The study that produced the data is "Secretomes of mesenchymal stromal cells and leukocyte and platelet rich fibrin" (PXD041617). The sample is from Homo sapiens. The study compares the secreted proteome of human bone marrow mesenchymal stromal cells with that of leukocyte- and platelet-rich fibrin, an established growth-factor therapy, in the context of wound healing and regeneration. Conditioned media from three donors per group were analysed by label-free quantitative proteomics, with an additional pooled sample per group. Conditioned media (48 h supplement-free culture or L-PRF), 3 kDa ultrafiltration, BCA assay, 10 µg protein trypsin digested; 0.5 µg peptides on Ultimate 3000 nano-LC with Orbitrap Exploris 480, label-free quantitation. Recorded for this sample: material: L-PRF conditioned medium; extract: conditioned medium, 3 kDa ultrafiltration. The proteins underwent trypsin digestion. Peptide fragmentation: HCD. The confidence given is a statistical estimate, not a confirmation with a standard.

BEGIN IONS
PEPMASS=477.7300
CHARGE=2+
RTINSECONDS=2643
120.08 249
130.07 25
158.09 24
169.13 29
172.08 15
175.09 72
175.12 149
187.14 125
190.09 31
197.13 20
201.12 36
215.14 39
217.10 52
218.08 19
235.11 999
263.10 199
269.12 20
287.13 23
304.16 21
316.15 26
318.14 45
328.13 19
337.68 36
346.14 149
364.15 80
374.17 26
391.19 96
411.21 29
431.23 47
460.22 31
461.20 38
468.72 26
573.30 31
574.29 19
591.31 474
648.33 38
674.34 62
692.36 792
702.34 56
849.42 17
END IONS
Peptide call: DFTLSSER
Confidence: secure
PTMs: none
Monoisotopic mass: 953.4454 Da
Mass error: +0.0 ppm
Matched intensity: 88%
Bond coverage: 5 of 7
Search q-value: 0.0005
Cleavage: one end was not made by the enzyme
Residues the ladder does not order: D1-F2, L4-S5
Fragment ions:
* 175.12 = y_1
* 304.16 = y_2
* 391.19 = y_3
* 591.31 = y_5
* 692.36 = y_6
* 263.10 = b_2
* 364.15 = b_3
* 158.09 = y_1-NH3
* 287.13 = y_2-NH3
* 374.17 = y_3-NH3
* 460.22 = y_4-H2O
* 461.20 = y_4-NH3
* 573.30 = y_5-H2O
* 674.34 = y_6-H2O
* 337.68 = y_6-H2O++
* 411.21 = y_7-H2O++
* 346.14 = b_3-H2O
* 235.11 = a_2
* 468.72 = precursor-H2O++
* 187.14 = internal-TL-CO
* 197.13 = internal-TL-H2O
* 201.12 = internal-LS
* 215.14 = internal-TL
* 120.08 = imm F